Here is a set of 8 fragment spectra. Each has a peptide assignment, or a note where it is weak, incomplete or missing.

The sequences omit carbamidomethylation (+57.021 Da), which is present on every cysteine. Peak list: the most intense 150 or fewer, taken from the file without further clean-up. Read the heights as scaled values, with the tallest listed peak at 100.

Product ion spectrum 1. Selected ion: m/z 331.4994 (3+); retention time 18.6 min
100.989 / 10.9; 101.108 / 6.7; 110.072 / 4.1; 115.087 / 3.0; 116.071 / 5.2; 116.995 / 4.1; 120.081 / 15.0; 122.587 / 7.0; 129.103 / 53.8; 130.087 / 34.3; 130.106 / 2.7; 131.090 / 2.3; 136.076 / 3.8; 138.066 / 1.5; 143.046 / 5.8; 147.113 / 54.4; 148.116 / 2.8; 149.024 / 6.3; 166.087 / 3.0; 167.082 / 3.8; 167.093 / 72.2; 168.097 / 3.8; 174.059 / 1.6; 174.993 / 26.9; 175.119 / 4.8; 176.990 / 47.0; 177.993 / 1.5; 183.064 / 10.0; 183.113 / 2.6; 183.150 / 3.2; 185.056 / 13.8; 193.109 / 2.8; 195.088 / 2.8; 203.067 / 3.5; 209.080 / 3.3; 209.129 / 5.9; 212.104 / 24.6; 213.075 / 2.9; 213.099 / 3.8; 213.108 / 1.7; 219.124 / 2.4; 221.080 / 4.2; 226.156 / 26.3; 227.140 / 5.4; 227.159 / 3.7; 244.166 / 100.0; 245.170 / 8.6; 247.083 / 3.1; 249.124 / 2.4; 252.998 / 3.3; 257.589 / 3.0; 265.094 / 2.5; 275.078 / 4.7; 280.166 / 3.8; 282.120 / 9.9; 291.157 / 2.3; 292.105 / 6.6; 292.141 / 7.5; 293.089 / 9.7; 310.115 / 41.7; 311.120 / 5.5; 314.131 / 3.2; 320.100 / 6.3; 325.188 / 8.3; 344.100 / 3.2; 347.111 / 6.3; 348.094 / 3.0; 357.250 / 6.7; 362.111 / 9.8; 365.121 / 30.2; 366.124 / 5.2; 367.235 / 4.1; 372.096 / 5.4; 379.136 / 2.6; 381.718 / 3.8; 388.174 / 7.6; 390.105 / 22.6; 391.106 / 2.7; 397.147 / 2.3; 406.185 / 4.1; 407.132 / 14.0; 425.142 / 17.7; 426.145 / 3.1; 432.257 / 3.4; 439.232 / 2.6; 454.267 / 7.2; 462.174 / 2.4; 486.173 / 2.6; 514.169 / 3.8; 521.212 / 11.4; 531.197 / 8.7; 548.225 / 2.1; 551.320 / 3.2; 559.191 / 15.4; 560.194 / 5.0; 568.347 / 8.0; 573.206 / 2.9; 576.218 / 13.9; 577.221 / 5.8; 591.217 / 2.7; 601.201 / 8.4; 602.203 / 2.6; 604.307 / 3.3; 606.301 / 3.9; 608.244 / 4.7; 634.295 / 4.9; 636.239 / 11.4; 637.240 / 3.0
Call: DGHDGLPGPK (strong, 95%)
Mods: none | Chemical formula: C42H65N13O15 | Mass error: +4.1 ppm | Measured neutral mass: 991.476 Da
Labelled peaks: {"244.166": "y2", "147.113": "y1", "129.103": "y1-H2O", "310.115": "b3", "130.087": "y1-NH3", "226.156": "y2-H2O", "425.142": "b4", "407.132": "b4-H2O", "282.120": "a3", "245.170": "y2 isotope", "325.188": "int GLPG", "568.347": "y6", "122.587": "y2 2+", "101.108": "Imm-K", "292.105": "b3-H2O", "311.120": "b3 isotope", "227.140": "y2-NH3", "110.072": "Imm-H", "227.159": "y2-H2O isotope", "551.320": "y6-NH3", "426.145": "b4 isotope", "213.075": "b4 2+", "148.116": "y1 isotope", "130.106": "y1-H2O isotope", "439.232": "y9 2+", "131.090": "y1-NH3 isotope", "397.147": "a4"}

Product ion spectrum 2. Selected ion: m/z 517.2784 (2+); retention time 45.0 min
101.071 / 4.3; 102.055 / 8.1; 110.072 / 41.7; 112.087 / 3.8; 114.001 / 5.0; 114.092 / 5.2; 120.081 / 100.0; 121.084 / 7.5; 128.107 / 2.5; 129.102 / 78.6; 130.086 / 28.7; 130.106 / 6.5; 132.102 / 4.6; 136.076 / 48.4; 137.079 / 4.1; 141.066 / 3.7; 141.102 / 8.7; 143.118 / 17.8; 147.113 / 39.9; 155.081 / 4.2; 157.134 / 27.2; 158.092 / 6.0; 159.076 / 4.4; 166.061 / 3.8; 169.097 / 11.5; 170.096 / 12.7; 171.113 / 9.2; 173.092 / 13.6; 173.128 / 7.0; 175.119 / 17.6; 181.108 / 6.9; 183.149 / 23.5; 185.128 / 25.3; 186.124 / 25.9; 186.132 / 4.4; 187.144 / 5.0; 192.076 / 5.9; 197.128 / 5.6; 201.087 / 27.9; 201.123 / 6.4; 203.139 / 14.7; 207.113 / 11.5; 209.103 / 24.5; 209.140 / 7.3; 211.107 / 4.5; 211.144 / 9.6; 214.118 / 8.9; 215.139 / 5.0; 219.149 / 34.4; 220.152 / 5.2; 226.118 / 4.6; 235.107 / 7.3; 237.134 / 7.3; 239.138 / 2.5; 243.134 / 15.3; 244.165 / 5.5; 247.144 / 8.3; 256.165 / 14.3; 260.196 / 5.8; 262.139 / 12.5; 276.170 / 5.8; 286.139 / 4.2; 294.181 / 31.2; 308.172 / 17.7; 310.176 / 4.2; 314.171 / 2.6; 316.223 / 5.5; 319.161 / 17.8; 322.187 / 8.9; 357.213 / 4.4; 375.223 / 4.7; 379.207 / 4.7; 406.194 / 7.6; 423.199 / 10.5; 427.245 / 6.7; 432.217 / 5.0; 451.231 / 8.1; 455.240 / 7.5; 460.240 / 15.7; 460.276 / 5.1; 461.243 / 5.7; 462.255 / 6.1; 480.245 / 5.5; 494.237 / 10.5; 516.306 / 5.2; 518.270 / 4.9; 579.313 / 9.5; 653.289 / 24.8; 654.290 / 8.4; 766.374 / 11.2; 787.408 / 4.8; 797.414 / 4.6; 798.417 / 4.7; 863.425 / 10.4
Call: FVAHVADFK (strong, 95%)
Mods: none | Chemical formula: C50H72N12O12 | Mass error: +2.9 ppm | Measured neutral mass: 1032.542 Da
Labelled peaks: {"120.081": "Imm-F", "129.102": "y1-H2O", "110.072": "Imm-H", "147.113": "y1", "219.149": "a2", "294.181": "y2", "130.086": "y1-NH3", "308.172": "int VAH", "423.199": "int HVAD", "579.313": "y5", "247.144": "b2", "121.084": "Imm-F isotope", "455.240": "b4", "427.245": "a4", "130.106": "y1-H2O isotope", "276.170": "y2-H2O", "480.245": "y4", "220.152": "a2 isotope", "787.408": "y7", "379.207": "int AHVA", "286.139": "int VAD"}
Probable second peptide in the scan: VAPLSDEFR, charge 2, m/z 517.27; its peaks: b2 171.113, y1 175.119, y2 322.187, y3 451.231, y5 653.289, y6 766.374, y7 863.425

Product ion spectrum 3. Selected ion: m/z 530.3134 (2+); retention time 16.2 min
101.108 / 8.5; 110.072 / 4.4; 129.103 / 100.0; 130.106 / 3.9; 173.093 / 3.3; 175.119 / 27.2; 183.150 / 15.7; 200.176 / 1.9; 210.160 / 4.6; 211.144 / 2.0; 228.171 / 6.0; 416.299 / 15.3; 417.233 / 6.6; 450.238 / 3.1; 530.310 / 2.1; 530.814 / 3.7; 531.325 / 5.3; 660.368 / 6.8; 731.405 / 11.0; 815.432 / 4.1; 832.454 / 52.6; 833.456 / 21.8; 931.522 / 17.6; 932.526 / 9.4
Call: KVTAEDLKR (very strong, 99%)
Mods: none | Chemical formula: C45H82N14O15 | Mass error: +3.6 ppm | Measured neutral mass: 1058.612 Da
Labelled peaks: {"832.454": "y7", "175.119": "y1", "833.456": "y7 isotope", "931.522": "y8", "416.299": "y3", "731.405": "y6", "932.526": "y8 isotope", "101.108": "a1", "660.368": "y5", "228.171": "b2", "210.160": "b2-H2O", "815.432": "y7-NH3", "173.093": "int TA", "530.310": "prec 2+", "211.144": "b2-NH3", "200.176": "a2"}

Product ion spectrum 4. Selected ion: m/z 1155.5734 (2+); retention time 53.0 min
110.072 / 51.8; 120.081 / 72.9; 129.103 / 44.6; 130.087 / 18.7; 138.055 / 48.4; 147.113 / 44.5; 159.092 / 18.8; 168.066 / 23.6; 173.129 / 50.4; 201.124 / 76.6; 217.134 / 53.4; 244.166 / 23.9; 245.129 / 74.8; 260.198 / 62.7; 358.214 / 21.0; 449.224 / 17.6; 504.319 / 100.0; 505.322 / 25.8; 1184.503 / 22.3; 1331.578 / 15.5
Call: TVMWDHGDELFSLFGAPFLK (strong, 90%)
Mods: none | Chemical formula: C110H156N24O29S | Mass error: +5.7 ppm | Measured neutral mass: 2309.132 Da
Labelled peaks: {"504.319": "y4", "201.124": "b2", "245.129": "int PF", "120.081": "Imm-F", "260.198": "y2", "217.134": "int PF-CO", "110.072": "Imm-H", "173.129": "a2", "129.103": "y1-H2O", "147.113": "y1", "505.322": "y4 isotope", "1184.503": "b10", "358.214": "int PFL", "159.092": "Imm-W", "130.087": "y1-NH3", "1331.578": "b11"}

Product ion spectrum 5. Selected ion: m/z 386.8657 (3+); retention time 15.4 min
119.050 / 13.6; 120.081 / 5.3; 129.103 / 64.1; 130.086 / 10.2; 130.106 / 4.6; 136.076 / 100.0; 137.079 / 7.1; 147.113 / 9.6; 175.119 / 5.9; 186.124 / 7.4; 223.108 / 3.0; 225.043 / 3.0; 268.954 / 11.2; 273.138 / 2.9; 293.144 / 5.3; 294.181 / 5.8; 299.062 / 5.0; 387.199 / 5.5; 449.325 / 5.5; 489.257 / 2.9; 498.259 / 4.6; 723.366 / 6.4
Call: KKNADYYEK (weak, 55%)
Measured neutral mass: 1157.575 Da
Labelled peaks: {"136.076": "Imm-Y", "129.103": "b2 2+", "130.086": "y1-NH3", "147.113": "y1", "186.124": "b3 2+", "137.079": "Imm-Y isotope"}

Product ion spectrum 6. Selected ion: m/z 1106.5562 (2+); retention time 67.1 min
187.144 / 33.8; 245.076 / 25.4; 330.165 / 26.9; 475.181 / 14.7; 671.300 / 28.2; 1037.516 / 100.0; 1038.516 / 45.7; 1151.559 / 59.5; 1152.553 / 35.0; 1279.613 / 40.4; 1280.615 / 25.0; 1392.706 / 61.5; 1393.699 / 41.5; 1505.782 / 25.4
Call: TLDEFTILQNPQAQYQFR (strong, 90%)
Mods: none | Chemical formula: C100H150N26O31 | Mass error: +0.8 ppm | Measured neutral mass: 2211.098 Da
Labelled peaks: {"1037.516": "y8", "1392.706": "y11", "1151.559": "y9", "1038.516": "y8 isotope", "1393.699": "y11 isotope", "1279.613": "y10", "1152.553": "y9 isotope", "187.144": "a2", "330.165": "b3", "245.076": "int DE", "1505.782": "y12", "1280.615": "y10 isotope"}

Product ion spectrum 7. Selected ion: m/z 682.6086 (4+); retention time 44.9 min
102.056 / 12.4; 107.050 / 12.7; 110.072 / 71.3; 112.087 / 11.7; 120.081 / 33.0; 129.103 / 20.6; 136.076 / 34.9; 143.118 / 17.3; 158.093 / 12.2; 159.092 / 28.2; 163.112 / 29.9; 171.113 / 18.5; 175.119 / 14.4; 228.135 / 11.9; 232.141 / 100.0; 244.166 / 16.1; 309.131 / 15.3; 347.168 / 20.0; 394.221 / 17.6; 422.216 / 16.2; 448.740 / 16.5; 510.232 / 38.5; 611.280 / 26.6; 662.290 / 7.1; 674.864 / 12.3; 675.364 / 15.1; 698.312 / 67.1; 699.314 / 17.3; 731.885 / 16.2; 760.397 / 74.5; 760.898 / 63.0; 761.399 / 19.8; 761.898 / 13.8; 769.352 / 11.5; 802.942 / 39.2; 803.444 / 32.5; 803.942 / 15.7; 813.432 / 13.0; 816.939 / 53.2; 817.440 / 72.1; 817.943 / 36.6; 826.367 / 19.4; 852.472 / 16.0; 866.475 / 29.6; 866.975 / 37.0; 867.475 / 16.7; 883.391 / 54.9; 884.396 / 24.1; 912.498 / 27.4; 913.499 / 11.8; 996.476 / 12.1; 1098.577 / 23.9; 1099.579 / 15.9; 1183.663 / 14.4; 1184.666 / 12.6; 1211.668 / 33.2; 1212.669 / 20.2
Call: ESRLPVMVWIHGGGLVLGGASTYDGR (very strong, 99%)
Mods: none | Chemical formula: C121H191N35O35S | Mass error: +3.3 ppm | Measured neutral mass: 2726.405 Da
Labelled peaks: {"232.141": "y2", "760.397": "b14 2+", "817.440": "b15 2+ isotope", "110.072": "Imm-H", "698.312": "y6", "760.898": "b14 2+ isotope", "883.391": "y9", "816.939": "b15 2+", "510.232": "y4", "866.975": "b16 2+ isotope", "817.943": "b15 2+ 2nd isotope", "136.076": "Imm-Y", "1211.668": "b10", "866.475": "b16 2+", "159.092": "Imm-W", "912.498": "b8", "611.280": "y5", "884.396": "y9 isotope", "1098.577": "b9", "1212.669": "b10 isotope", "347.168": "y3", "761.399": "b14 2+ 2nd isotope", "826.367": "y8", "171.113": "int GL", "699.314": "y6 isotope", "143.118": "int GL-CO", "867.475": "b16 2+ 2nd isotope", "731.885": "b13 2+", "1099.579": "b9 isotope", "309.131": "int HGGG", "675.364": "b11 2+ isotope", "175.119": "y1", "1183.663": "a10", "761.898": "b14 2+ 3rd isotope", "813.432": "b7", "1184.666": "a10 isotope", "102.056": "a1", "674.864": "b11 2+", "158.093": "y1-NH3", "996.476": "y10", "228.135": "int GGL", "913.499": "b8 isotope", "112.087": "Imm-R-NH3", "769.352": "y7"}

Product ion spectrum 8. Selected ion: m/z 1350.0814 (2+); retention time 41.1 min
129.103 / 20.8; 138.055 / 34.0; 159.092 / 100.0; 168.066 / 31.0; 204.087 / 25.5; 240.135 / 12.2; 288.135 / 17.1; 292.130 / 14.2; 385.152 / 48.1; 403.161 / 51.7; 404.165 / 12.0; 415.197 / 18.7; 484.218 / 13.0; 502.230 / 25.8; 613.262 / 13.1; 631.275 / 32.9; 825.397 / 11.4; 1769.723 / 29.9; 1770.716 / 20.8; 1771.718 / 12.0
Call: DTWVELWPEADECQDEEYEKK (strong, 90%)
Mods: only the fixed ones | Chemical formula: C118H167N27O44S | Mass error: +3.8 ppm | Measured neutral mass: 2698.148 Da
Labelled peaks: {"159.092": "Imm-W", "403.161": "b3", "385.152": "b3-H2O", "631.275": "b5", "1769.723": "y14", "502.230": "b4", "1770.716": "y14 isotope", "129.103": "y1-H2O", "415.197": "int WVE", "288.135": "int TW", "613.262": "b5-H2O", "484.218": "b4-H2O", "404.165": "b3 isotope", "1771.718": "y14 2nd isotope", "825.397": "y6"}

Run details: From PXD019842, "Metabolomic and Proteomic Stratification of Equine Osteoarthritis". Source organism: Equus caballus. Proteins were proteolysed with trypsin. The experiment used Q Exactive as its mass spectrometer.